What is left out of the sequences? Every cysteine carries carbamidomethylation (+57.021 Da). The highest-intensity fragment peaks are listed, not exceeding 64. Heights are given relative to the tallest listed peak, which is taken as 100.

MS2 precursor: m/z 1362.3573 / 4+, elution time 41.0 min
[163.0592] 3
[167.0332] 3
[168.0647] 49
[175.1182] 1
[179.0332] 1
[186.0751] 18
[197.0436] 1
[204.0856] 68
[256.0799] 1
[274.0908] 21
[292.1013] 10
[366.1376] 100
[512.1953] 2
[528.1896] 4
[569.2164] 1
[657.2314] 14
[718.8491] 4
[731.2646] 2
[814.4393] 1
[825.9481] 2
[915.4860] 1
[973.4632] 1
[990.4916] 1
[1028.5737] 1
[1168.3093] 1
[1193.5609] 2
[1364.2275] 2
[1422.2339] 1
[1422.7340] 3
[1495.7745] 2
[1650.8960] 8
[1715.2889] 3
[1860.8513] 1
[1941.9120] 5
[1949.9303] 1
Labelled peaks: -
Candidate: no reliable match
Neutral mass: 5445.400 Da

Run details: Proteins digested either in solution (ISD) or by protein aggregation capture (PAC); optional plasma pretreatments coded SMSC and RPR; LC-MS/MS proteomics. Enzyme: trypsin. Fragmentation by HCD.